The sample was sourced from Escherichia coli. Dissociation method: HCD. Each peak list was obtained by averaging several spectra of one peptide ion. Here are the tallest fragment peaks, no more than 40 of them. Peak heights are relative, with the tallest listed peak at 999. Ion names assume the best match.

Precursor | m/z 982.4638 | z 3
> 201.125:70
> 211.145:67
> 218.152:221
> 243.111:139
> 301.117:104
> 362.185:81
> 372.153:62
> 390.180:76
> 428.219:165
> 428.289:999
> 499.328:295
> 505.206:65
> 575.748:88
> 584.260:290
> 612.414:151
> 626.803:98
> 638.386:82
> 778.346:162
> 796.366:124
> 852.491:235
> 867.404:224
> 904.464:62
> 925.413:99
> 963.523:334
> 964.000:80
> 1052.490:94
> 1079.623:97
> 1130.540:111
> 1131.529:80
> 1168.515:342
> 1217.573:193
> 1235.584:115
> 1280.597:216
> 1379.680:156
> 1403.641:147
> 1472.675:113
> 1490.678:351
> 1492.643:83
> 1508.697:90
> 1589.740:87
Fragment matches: 201.13 y2-NH3; 211.15 int(PL); 218.15 y2; 243.11 b3; 301.12 int(GQD); 362.19 a4; 372.15 int(AGQD); 390.18 b4; 428.29 y4; 499.33 y5; 505.21 b5; 575.75 b11-NH3^2; 584.26 b11^2; 612.41 y6; 796.37 b7; 867.40 b8; 1052.49 b10; 1280.60 b12; 1379.68 b13
Possible identities:
1. GANFDKYAGQDIVSN(ox)ASC(cam)TTNCLAPLAK	90%
Mods: oxidation on N15 and carbamidomethylation on C18; Calculated monoisotopic mass: 2944.3695 Da; Explained intensity: 53%; Bonds covered: 13 of 27; Stretches of unproven order: G1-N3, K6-Y7, G9-Q10, S14-C22, P25-L26, A27-K28